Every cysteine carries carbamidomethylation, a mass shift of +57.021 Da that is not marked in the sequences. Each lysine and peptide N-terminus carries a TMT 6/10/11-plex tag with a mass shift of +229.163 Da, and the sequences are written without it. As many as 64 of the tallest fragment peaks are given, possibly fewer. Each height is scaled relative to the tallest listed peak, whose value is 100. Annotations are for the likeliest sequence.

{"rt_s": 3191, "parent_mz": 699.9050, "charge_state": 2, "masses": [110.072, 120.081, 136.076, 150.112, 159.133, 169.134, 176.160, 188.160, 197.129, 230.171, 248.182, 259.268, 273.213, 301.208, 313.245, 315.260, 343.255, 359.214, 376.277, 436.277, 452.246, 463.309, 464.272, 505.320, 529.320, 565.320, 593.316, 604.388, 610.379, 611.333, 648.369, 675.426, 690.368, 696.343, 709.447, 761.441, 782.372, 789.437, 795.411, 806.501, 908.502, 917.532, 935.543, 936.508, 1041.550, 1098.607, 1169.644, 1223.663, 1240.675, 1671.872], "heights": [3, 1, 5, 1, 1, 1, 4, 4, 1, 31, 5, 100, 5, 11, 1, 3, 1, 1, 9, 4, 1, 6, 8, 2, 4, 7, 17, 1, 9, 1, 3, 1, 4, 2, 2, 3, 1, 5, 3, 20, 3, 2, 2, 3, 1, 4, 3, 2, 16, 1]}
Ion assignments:
y1+	376.277
y2+	463.309
y3+	610.379
y4+	709.447
y5+	806.501
y6+	935.543
y7+	1098.607
b1+	301.208
b2+	464.272
b3+	593.316
b4+	690.368
b5+	789.437
b6+	936.508
y6-H2O+	917.532
a1+	273.213
a2+	436.277
a3+	565.320
a5+	761.441
imm(F)	120.081
imm(Y)	136.076
tag ion	230.171
Best match: AYEPVFSK - secure
Mods: only the fixed ones
Chemical formula: C61[13C]8H105N11[15N]2O17
Calculated monoisotopic mass: 1397.7960 Da
Precursor mass error: -0.4 ppm
Share of listed intensity explained: 47%
Bond coverage: 7 of 7

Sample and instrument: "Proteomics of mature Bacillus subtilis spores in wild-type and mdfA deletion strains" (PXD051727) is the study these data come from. Source organism: Bacillus subtilis PY79. Recorded for this sample: strain: PY79; material: mature spores; extract: high pH reversed-phase peptide fraction; fraction: 4. Protease used: trypsin. Run on Orbitrap Fusion.